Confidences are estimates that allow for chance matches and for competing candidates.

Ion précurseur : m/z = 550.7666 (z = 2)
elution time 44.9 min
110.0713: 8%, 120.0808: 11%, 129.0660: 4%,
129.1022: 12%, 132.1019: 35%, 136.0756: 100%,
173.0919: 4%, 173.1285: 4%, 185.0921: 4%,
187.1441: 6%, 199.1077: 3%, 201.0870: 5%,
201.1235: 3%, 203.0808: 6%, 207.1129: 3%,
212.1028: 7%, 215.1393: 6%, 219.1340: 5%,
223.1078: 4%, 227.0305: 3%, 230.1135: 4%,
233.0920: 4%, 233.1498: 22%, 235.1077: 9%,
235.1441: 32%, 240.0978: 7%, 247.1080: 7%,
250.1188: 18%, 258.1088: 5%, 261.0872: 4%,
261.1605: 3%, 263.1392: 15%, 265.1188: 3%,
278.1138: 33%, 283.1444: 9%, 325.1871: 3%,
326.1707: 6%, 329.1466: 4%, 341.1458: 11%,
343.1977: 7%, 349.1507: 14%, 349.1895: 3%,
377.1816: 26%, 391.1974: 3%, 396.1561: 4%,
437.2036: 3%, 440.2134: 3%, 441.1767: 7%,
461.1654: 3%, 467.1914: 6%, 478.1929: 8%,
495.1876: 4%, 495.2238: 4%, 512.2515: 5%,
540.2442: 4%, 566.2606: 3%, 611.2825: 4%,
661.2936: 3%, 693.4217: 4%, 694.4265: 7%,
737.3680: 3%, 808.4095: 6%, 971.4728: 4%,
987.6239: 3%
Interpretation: VYNYAEQTL
ID confidence: 99%
Chemical formula: C50H73N11O17
Calculated monoisotopic mass: 1099.5186 Da
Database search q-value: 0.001
Protein: RNA-binding protein 4 (RBM4, Q9BWF3)
Protein positions: 241-249
Neutral mass: 1099.519 Da
Order not fixed by the main ion series: V1-Y2, E6-Q7
Interpreted peaks: 132.10 [y_1]; 233.15 [y_2]; 263.14 [b_2]; 377.18 [b_3]; 540.24 [b_4]; 611.28 [b_5]; 215.14 [y_2-H2O]; 343.20 [y_3-H2O]; 235.14 [a_2]; 349.19 [a_3]; 512.25 [a_4]; 173.09 [internal-AE-CO]; 201.09 [internal-AE]; 207.11 [internal-YA-CO]; 212.10 [internal-QT-H2O]; 230.11 [internal-QT]; 235.11 [internal-YA]; 240.10 [internal-EQ-H2O]; 250.12 [internal-YN-CO]; 258.11 [internal-EQ]; 278.11 [internal-YN]; 329.15 [internal-AEQ]; 349.15 [internal-NYA]; 441.18 [internal-YNY]; 478.19 [internal-NYAE]; 136.08 [Y immonium]

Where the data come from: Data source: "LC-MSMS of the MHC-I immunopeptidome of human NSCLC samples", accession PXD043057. Species of origin: Homo sapiens. Conditions of this sample: material: lung tumor tissue; clinical group: non-small cell lung carcinoma; extract: MHC class I immunoprecipitation (W6/32), eluted peptides. Was there a digestion step? No, the peptides were measured without protease treatment. For these measurements the instrument was orbitrap.